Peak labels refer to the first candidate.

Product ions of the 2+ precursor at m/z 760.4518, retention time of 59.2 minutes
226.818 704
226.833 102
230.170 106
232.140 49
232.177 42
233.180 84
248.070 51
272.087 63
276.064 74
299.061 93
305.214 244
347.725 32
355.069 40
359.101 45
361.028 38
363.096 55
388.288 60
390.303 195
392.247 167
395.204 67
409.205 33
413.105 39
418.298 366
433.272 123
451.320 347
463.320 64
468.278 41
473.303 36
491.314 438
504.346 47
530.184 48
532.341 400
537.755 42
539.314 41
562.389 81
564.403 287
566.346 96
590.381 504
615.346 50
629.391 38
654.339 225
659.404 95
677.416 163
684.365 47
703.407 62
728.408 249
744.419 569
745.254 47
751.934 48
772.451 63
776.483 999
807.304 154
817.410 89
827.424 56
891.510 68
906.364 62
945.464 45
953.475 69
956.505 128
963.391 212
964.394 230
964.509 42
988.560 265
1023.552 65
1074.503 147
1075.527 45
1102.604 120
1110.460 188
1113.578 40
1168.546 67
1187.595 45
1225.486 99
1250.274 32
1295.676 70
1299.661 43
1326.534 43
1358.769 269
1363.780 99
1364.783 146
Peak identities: 305.214 is cleaved tag, 390.303 is a1, 418.298 is b1, 451.320 is y1, 504.346 is a2, 532.341 is b2, 564.403 is y2, 629.391 is b3, 744.419 is b4, 751.934 is prec-NH3²⁺, 776.483 is y4, 891.510 is y5, 956.505 is b6, 988.560 is y6, 1102.604 is y7
Putative IDs:
  [TMTpro]-INPDPDLK[TMTpro] | 0.99
PTMs: a TMTpro tag on the N-terminus and a TMTpro tag on K8; Theoretical neutral mass: 1518.8903 Da; Error: -0.8 ppm; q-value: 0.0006; From protein: TsaA-like domain-containing protein (Bd2256, Q6MKX1); Protein positions: 42-49; Organism: Bdellovibrio bacteriovorus; Observed mass: 1518.889 Da

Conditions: Species: Bdellovibrio bacteriovorus HD100. Sample conditions: strain: HD100 and K-12 MG1655; material: cell pellet; genotype: wild type; medium: Ca/HEPES buffer. Protein cleavage by trypsin. Acquisition instrument: Orbitrap Fusion Lumos.